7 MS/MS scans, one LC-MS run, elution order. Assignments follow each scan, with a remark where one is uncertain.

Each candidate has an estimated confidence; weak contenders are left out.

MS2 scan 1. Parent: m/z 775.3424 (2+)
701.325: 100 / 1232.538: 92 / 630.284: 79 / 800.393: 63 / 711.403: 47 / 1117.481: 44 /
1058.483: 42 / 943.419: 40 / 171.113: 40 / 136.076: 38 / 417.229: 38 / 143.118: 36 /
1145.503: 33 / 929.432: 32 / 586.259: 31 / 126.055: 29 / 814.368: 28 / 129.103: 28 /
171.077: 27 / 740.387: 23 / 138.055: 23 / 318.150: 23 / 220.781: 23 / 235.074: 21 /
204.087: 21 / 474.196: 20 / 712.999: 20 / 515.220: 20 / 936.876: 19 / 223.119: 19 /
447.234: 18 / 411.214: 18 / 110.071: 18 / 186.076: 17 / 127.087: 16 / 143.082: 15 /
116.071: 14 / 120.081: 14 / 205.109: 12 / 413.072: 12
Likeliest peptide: GIM[Oxidation]SSEEVAGGREDP, 99%
Mass error: -1.5 ppm
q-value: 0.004
Annotation: y(1) 116.071 | a(2) 143.118 | b(2) 171.113 | int. M[Oxidation]S 235.074 | b(3) 318.150 | b(5)-H2O 474.196 | y(6) 630.284 | y(7) 701.325 | y(8) 800.393 | y(9) 929.432 | y(10) 1058.483 | y(11) 1145.503 | y(12) 1232.538

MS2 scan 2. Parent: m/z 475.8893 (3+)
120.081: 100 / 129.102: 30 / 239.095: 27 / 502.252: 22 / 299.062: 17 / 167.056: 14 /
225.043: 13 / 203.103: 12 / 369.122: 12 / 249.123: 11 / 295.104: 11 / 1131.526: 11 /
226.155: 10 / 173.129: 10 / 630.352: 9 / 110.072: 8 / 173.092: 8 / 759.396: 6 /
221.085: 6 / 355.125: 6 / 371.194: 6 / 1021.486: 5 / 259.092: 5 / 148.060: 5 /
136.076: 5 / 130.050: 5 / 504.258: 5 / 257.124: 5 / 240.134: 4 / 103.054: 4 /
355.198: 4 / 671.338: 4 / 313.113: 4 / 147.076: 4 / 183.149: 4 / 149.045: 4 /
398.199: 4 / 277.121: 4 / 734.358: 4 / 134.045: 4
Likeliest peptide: FEQDFEKPKEE, 99%
Mass error: +0.1 ppm
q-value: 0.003
Annotation: Imm-F 120.081 | y(1)-H2O 130.050 | y(1) 148.060 | y(3)++ 203.103 | int. KP 226.155 | a(2) 249.123 | y(2)-H2O 259.092 | b(2) 277.121 | int. EKP 355.198 | y(6)-H2O++ 371.194 | y(4) 502.252 | y(5) 630.352 | y(6) 759.396 | y(8) 1021.486

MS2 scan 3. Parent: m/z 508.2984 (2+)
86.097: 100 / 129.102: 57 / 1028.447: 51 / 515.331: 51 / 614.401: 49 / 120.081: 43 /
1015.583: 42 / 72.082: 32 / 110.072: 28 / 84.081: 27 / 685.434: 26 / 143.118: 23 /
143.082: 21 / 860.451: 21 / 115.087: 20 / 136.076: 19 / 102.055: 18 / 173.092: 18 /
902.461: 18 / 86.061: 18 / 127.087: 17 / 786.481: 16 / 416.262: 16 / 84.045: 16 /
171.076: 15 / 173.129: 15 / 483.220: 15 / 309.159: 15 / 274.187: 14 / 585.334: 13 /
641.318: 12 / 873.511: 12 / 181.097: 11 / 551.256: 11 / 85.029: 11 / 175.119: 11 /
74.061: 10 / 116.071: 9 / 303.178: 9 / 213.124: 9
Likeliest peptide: AASTAVVIAGR, 99%
Mass error: +0.1 ppm
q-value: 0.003
Annotation: Imm-V 72.082 | Imm-T 74.061 | Imm-L/I 86.097 | a(2) 115.087 | b(2) 143.082 | y(1) 175.119 | y(3) 303.178 | y(4) 416.262 | y(5) 515.331 | y(6) 614.401 | y(7) 685.434 | y(8) 786.481 | y(9) 873.511

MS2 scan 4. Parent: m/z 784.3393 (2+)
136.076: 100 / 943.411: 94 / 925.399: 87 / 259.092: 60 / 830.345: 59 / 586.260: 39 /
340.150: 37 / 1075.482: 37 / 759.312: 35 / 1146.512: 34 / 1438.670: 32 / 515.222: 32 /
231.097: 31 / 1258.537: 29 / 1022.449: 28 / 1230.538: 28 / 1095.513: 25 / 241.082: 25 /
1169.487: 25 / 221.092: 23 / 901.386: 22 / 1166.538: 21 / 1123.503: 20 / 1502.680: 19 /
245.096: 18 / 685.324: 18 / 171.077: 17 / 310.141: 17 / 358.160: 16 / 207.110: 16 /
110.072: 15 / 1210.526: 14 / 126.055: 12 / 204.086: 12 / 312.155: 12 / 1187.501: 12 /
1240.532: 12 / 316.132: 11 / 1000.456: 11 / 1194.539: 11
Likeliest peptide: EEVAGGREDPM[Oxidation]AYGA, 90%
Mass error: +1.3 ppm
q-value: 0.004
Annotation: Imm-Y 136.076 | int. YG 221.092 | a(2) 231.097 | b(2)-H2O 241.082 | int. PM[Oxidation] 245.096 | b(2) 259.092 | y(3) 310.141 | int. PM[Oxidation]A 316.132 | b(3)-H2O 340.150 | b(3) 358.160 | b(9)-H2O 925.399 | b(9) 943.411 | b(10)-H2O 1022.449 | y(11)-CH4SO 1075.482 | b(11)-CH4SO 1123.503 | y(12)-CH4SO 1146.512 | b(11)-H2O 1169.487 | b(11) 1187.501 | b(12)-CH4SO 1194.539 | y(12) 1210.526 | a(12) 1230.538 | b(12)-H2O 1240.532 | b(12) 1258.537

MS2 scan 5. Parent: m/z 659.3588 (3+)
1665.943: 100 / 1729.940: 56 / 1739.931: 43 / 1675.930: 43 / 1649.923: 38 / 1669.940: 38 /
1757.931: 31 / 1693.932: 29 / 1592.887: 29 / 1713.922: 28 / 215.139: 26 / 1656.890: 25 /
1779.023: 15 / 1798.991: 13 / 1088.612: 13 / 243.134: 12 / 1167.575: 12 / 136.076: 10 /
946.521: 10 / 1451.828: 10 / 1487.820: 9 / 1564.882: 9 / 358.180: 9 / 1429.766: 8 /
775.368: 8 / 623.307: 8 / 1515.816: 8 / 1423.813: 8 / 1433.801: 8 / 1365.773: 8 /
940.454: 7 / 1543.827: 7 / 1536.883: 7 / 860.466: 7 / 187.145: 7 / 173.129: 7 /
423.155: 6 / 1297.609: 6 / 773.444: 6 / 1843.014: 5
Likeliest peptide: LETM[Oxidation]RQLGSLQRLNTLS, 90%
Mass error: +1.3 ppm
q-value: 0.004
Annotation: a(2) 215.139 | b(2) 243.134 | b(6) 775.368 | y(10) 1088.612 | b(12) 1429.766 | b(14)-CH4SO 1592.887 | b(14) 1656.890 | y(15)-CH4SO 1669.940 | b(15)-CH4SO 1693.932 | a(15) 1729.940 | b(15)-H2O 1739.931 | b(15) 1757.931 | y(16)-CH4SO 1798.991

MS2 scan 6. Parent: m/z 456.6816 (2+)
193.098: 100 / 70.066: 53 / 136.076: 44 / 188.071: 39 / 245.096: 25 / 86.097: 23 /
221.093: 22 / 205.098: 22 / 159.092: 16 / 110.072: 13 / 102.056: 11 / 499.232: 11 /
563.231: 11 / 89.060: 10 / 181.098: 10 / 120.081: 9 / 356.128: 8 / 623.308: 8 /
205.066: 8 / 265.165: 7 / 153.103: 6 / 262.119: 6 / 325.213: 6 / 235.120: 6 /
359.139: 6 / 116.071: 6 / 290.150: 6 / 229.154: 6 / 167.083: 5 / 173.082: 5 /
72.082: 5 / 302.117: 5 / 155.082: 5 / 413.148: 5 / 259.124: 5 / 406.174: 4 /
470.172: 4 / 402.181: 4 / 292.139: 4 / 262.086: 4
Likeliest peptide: GYEPM[Oxidation]GGW, 80%
Annotation: Imm-P 70.066 | Imm-E 102.056 | Imm-Y 136.076 | Imm-W 159.092 | a(2) 193.098 | int. M[Oxidation]G 205.066 | y(1) 205.098 | b(2) 221.093 | int. PM[Oxidation] 245.096 | int. M[Oxidation]GG 262.086 | y(2) 262.119 | int. PM[Oxidation]G 302.117 | int. PM[Oxidation]GG 359.139 | y(4)-CH4SO 402.181 | y(5)-CH4SO 499.232 | y(5) 563.231

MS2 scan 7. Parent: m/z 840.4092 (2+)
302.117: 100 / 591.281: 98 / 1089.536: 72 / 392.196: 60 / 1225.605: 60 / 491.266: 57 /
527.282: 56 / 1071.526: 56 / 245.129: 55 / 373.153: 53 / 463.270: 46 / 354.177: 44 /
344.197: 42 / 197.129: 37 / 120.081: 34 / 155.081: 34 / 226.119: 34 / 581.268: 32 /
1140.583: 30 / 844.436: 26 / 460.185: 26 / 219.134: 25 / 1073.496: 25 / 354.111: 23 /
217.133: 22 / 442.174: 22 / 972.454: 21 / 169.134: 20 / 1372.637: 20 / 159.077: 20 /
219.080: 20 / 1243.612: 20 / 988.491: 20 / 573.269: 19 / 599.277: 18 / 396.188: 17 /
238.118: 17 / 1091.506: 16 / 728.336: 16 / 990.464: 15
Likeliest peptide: VPFFPQQSGTPGM[Oxidation]ASL, 98%
Mass error: +0.8 ppm
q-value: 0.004
Annotation: Imm-F 120.081 | int. PG 155.081 | int. GT 159.077 | a(2) 169.134 | b(2) 197.129 | int. PF-CO 217.133 | int. M[Oxidation]A 219.080 | y(2) 219.134 | int. PQ 226.119 | int. PF 245.129 | int. PGM[Oxidation] 302.117 | b(3) 344.197 | int. PQQ 354.177 | int. PGM[Oxidation]A 373.153 | int. PFF 392.196 | int. PGM[Oxidation]AS 460.185 | a(4) 463.270 | b(4) 491.266 | y(6)-CH4SO 527.282 | y(6)-H2O 573.269 | y(6) 591.281 | int. PQQSGT 599.277 | b(7) 844.436 | b(9) 988.491 | b(10)-H2O 1071.526 | b(10) 1089.536 | b(12)-H2O 1225.605 | b(12) 1243.612 | b(13)-H2O 1372.637

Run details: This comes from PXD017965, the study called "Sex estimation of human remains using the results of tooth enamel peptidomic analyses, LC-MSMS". The sample was sourced from Homo sapiens. Conditions of this sample: material: tooth enamel (archaeological remains). Was there a digestion step? No, the peptides were measured without protease treatment. The experiment used Q Exactive as its mass spectrometer.